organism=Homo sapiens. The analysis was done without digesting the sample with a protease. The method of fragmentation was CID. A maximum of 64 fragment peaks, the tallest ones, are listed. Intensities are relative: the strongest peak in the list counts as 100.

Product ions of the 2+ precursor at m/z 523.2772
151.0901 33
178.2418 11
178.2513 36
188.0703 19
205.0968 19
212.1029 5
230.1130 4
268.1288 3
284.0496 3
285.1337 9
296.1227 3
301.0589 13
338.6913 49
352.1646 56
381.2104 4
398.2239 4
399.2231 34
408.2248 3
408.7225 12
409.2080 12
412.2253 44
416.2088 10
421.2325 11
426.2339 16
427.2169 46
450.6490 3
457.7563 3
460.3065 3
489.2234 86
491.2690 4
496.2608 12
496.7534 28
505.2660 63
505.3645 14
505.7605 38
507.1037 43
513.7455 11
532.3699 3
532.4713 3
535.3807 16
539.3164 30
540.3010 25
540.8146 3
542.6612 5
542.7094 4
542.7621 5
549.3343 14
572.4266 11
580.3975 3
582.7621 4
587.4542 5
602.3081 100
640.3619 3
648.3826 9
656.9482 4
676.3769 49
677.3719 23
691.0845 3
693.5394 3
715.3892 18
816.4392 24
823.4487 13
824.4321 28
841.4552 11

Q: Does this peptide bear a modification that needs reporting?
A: No reportable modification.

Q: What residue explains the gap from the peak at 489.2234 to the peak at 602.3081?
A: The residue mass of leucine or isoleucine (L/I) is 113.0841, which matches the gap of 113.0847.

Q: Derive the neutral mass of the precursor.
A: Result 1044.540 Da; calc: (m/z − 1.00728) × 2.

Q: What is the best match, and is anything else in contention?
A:
1. QTTLLHFW (0.99)

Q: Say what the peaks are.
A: 205.0968 (y1) | 352.1646 (y2) | 489.2234 (y3) | 602.3081 (y4) | 715.3892 (y5) | 816.4392 (y6) | 408.7225 (y6(2+)) | 230.1130 (b2) | 841.4552 (b7) | 421.2325 (b7(2+)) | 212.1029 (b2-18) | 426.2339 (b4-18) | 427.2169 (b4-17) | 539.3164 (b5-18) | 540.3010 (b5-17) | 676.3769 (b6-18) | 338.6913 (b6-18(2+)) | 823.4487 (b7-18) | 824.4321 (b7-17) | 412.2253 (b7-18(2+)) | 285.1337 (int. HF)